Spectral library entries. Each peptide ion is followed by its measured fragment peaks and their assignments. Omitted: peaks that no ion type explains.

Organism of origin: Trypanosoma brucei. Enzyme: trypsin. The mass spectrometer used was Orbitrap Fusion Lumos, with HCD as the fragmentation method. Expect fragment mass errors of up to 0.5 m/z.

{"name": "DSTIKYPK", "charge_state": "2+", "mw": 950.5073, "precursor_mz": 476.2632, "msms": {"129.1": [79, "y1-H2O"], "136.1": [17, "imm Y"], "147.1": [39, "y1"], "175.1": [71, "a2"], "185.1": [14, "b2-H2O"], "203.1": [26, "b2"], "244.2": [100, "y2"], "268.2": [23, "y4++"], "286.1": [50, "b3-H2O"], "304.1": [20, "b3"], "375.2": [14, "y6++"], "389.2": [10, "y3-H2O or a4"], "399.2": [13, "b4-H2O"], "407.3": [49, "y3"], "408.3": [10, "y3 M+1"], "417.3": [12, "b4"], "418.8": [27, "y7++"], "535.3": [37, "y4"], "536.3": [12, "y4 M+1"], "648.4": [28, "y5"], "649.4": [15, "y5 M+1"], "690.4": [12, "b6-H2O"], "708.4": [16, "b6"], "749.5": [17, "y6"]}}
Assignment confidence: 99%